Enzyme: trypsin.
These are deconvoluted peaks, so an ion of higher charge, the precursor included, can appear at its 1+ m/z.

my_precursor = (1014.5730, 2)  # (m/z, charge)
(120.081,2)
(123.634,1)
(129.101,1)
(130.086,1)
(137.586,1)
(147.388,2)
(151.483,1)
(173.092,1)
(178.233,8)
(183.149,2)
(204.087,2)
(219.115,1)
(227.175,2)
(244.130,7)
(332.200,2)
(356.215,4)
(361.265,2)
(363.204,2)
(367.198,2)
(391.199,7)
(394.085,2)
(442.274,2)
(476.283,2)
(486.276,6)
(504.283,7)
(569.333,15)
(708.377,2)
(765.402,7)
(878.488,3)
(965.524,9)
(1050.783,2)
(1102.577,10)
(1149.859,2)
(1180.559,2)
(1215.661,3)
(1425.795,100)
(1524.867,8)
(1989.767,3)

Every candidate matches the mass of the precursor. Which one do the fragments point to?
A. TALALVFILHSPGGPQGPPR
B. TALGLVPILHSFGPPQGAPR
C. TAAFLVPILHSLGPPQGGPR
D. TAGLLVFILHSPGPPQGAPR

C; TAAFLVPILHSLGPPQGGPR. Matches (b and y ions) = 3 for A, 1 for B, 12 for C and 1 for D.

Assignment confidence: near certain
Matched peaks: 708.377 (y7), 765.402 (y8), 878.488 (y9), 965.524 (y10), 1102.577 (y11), 1215.661 (y12), 1425.795 (y14), 1524.867 (y15), 173.092 (b2), 244.130 (b3), 391.199 (b4), 504.283 (b5), 486.276 (b5-H2O), 363.204 (a4), 219.115 (internal-AF), 227.175 (internal-IL), 332.200 (internal-AFL), 120.081 (imm F)